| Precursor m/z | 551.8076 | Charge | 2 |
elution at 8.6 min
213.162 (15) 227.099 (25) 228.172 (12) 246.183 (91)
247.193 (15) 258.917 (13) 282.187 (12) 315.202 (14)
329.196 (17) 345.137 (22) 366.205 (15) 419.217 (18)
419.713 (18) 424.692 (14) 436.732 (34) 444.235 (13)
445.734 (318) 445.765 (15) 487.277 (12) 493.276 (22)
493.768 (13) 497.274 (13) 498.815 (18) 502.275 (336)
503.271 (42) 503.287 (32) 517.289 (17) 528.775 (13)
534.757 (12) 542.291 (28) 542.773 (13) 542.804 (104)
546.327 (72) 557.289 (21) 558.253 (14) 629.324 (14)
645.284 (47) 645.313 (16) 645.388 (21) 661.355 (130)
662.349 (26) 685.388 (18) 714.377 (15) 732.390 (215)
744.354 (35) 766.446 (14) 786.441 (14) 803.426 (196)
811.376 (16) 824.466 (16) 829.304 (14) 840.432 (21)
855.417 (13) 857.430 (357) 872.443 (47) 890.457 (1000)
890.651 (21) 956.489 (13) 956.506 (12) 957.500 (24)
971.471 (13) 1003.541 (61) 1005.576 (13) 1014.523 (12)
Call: VLSAADKGN[Deamidated]VK
Probability: 0.99
PTMs: deamidation on N9 | Formula: C47H83N13O17 | Mass error: -2.1 ppm | Explained intensity: 80% | Bond coverage: 9 of 10 | Neutral mass: 1101.601 Da
Matched peaks: 213.16 b2 | 228.17 y2-18 | 246.18 y2 | 436.73 y9-18^2+ | 445.73 y9^2+ | 493.28 y10-18^2+ | 493.77 y10-17^2+ | 502.28 y10^2+ | 542.80 prec-18^2+ | 546.33 y5 | 557.29 b6 | 661.36 y6 | 685.39 b7 | 714.38 y7-18 | 732.39 y7 | 803.43 y8 | 857.43 b9 | 872.44 y9-18 | 890.46 y9 | 956.51 b10 | 1003.54 y10

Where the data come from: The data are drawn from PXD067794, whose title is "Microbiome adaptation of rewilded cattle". Organism(s): Bos taurus. Conditions of this sample: material: feces; setting: rewilded free-ranging herd, forest and coastal foraging; extract: microbial cell protein, in-gel tryptic digest. Proteolysis: trypsin. Recorded on timsTOF Pro.